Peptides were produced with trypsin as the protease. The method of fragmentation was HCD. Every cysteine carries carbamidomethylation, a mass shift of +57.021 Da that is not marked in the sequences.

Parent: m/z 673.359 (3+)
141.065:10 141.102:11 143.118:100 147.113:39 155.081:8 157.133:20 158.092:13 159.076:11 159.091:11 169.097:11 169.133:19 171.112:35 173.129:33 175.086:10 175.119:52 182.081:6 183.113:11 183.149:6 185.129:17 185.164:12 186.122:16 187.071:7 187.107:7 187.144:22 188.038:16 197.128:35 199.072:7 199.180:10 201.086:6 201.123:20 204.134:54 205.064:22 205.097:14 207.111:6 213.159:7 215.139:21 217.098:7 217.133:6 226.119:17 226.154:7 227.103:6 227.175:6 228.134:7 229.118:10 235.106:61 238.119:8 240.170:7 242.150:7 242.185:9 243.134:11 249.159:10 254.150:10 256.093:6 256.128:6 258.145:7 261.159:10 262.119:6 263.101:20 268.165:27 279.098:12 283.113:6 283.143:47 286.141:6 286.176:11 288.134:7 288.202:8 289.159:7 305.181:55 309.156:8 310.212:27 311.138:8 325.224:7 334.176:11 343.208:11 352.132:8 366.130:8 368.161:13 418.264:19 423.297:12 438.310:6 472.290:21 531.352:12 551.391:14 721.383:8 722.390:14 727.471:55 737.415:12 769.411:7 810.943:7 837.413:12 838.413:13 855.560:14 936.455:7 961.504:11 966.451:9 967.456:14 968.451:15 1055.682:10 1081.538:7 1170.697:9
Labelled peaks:
m/z 143.118: a2
m/z 147.113: y1
m/z 171.112: b2
m/z 186.122: y2-H2O
m/z 187.107: y2-NH3
m/z 201.123: y4-NH3++
m/z 204.134: y2
m/z 305.181: y3
m/z 310.212: internal PVL
m/z 325.224: internal KPV
m/z 334.176: b3
m/z 352.132: internal FGM(ox)
m/z 366.130: internal YDS
m/z 368.161: internal YFG
m/z 418.264: y4
m/z 423.297: internal PVLL
m/z 438.310: internal LKPV
m/z 531.352: y5
m/z 727.471: y7
m/z 737.415: y14-CH4SO++
m/z 769.411: y14++
m/z 855.560: y8
m/z 1055.682: y10
m/z 1170.697: y11
Sequence: GLYFGM(ox)YDSLKPVLLTGK
Chance of being right: 99%
Modified residues: oxidation on M6
Calculated mass: 2017.0594 Da
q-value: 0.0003
Order not fixed by the main ion series: G1-L2, G5-Y7, S9-L10, P12-V13